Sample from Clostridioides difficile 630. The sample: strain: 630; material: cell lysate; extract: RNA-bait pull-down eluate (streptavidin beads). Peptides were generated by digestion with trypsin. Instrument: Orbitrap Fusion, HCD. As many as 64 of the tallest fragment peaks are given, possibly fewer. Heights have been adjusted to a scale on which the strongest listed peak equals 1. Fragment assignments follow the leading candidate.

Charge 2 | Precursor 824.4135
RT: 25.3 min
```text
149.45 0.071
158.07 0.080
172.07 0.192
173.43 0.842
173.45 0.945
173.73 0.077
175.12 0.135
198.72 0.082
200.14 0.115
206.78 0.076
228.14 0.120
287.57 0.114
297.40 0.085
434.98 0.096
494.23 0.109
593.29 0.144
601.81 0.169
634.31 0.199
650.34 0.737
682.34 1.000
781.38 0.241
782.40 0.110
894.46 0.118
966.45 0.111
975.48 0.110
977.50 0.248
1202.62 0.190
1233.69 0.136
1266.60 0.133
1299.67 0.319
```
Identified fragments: 172.07 -> b2; 175.12 -> y1; 682.34 -> y12(2+); 781.38 -> y7; 894.46 -> y8; 977.50 -> y9-64; 1202.62 -> y11-64; 1266.60 -> y11; 1299.67 -> y12-64
First choice: GNIPPQM(+15.99)LSGVEYAR (probable)
Modified residues: oxidation on M7; Backbone bonds with an ion: 6 of 14; Source protein: asparaginase (ansB, Q182K2); Position in protein: 244-258